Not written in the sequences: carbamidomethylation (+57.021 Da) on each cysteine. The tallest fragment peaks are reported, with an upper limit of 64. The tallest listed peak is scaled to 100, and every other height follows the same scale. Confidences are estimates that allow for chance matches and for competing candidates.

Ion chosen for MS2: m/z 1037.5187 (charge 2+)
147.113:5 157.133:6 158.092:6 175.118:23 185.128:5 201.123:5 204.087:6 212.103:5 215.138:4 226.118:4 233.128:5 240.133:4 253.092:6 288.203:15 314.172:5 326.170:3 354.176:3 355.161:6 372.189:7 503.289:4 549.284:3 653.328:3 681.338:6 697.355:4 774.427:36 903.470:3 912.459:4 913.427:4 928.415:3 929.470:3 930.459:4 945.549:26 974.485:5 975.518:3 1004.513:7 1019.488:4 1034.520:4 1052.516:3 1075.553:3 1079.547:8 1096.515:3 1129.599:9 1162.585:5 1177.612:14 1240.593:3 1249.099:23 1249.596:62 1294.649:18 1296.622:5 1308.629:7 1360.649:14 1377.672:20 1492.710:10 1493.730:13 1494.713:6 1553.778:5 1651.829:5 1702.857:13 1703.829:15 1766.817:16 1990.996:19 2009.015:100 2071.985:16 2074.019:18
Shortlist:
1. KENPLDQSSTAEPNFQLR [0.90]
PTMs: none
Calculated monoisotopic mass: 2073.0127 Da
Precursor error: +4.9 ppm
Matched intensity: 38%
Backbone bonds with an ion: 10 of 17
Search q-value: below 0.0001
Residues the ladder does not order: K1-N3, P4-L5, T10-A11, P13-Q16
Peaks accounted for:
147.113 5 unassigned
157.133 6 unassigned
158.092 6 y1-NH3
175.118 23 y1
185.128 5 unassigned
201.123 5 unassigned
204.087 6 unassigned
212.103 5 unassigned
215.138 4 unassigned
226.118 4 unassigned
233.128 5 unassigned
240.133 4 b2-H2O
253.092 6 unassigned
288.203 15 y2
314.172 5 unassigned
326.170 3 internal-PLD
354.176 3 b3-H2O
355.161 6 b3-NH3
372.189 7 b3
503.289 4 unassigned
549.284 3 unassigned
653.328 3 unassigned
681.338 6 unassigned
697.355 4 b6
774.427 36 y6
903.470 3 y7
912.459 4 b8
913.427 4 unassigned
928.415 3 unassigned
929.470 3 unassigned
930.459 4 unassigned
945.549 26 unassigned
974.485 5 unassigned
975.518 3 unassigned
1004.513 7 unassigned
1019.488 4 unassigned
1034.520 4 unassigned
1052.516 3 unassigned
1075.553 3 y9
1079.547 8 unassigned
1096.515 3 unassigned
1129.599 9 unassigned
1162.585 5 y10
1177.612 14 unassigned
1240.593 3 unassigned
1249.099 23 unassigned
1249.596 62 y11
1294.649 18 unassigned
1296.622 5 unassigned
1308.629 7 unassigned
1360.649 14 y12-NH3
1377.672 20 y12
1492.710 10 y13
1493.730 13 unassigned
1494.713 6 unassigned
1553.778 5 unassigned
1651.829 5 unassigned
1702.857 13 y15
1703.829 15 unassigned
1766.817 16 unassigned
1990.996 19 unassigned
2009.015 100 unassigned
2071.985 16 unassigned
2074.019 18 precursor

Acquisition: organism=Schistosoma mansoni. Sample conditions: material: male posterior third (back end); time: adult, 45 days after mouse infection; sex: male. Proteolytic enzyme: trypsin.